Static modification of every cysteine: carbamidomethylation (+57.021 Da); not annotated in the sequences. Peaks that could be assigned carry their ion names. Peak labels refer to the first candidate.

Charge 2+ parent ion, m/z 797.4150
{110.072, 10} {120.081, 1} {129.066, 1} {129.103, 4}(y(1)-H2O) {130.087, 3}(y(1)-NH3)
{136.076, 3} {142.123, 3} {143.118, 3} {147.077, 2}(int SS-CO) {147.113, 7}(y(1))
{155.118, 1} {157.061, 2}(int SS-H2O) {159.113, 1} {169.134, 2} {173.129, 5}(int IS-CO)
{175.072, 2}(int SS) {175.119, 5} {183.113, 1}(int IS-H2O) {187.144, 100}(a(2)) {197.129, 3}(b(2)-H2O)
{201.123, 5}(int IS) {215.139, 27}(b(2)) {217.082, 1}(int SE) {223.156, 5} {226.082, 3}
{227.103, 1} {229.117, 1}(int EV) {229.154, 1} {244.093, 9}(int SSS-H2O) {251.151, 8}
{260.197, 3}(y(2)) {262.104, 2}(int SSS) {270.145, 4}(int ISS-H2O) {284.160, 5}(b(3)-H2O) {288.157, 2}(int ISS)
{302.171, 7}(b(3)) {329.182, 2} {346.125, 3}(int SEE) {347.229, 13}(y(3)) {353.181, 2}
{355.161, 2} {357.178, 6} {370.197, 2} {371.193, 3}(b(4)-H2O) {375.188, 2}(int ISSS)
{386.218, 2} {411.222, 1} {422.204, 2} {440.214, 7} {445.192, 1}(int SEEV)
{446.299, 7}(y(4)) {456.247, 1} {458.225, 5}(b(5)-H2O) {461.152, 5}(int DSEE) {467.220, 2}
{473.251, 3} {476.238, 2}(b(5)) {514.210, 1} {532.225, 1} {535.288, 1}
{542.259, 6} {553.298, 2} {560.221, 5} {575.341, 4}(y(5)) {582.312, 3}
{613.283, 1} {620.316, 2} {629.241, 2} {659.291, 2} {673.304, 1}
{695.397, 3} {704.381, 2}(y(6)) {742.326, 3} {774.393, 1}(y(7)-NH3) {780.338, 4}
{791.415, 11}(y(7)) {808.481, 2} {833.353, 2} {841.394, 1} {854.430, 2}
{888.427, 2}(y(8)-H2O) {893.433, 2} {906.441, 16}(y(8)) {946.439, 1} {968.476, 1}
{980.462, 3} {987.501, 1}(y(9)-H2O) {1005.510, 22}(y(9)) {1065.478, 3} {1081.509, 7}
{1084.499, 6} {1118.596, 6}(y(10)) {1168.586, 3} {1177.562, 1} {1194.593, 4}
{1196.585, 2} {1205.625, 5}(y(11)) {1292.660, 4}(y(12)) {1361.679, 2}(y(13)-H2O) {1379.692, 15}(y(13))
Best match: TISSSIVDSEEVSLK [99%]
Chemical formula: C67H116N16O28
Monoisotopic mass: 1592.8145 Da
Precursor error: +0.6 ppm
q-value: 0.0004
Measured neutral mass: 1592.815 Da
Stretches of unproven order: T1-I2

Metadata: Species listed for the study: Spodoptera frugiperda and Trichoplusia ni. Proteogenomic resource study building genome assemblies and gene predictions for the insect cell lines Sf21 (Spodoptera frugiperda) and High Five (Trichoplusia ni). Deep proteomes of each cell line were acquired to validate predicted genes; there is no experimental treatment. Conditions of this sample: strain: Sf21; material: cells; extract: tryptic peptides, high pH reversed-phase prefractionated; method: MaxQuant Andromeda peak list, HCD FTMS. Proteolysis was carried out with trypsin. The software merged each recognised isotope cluster into one peak at charge 1.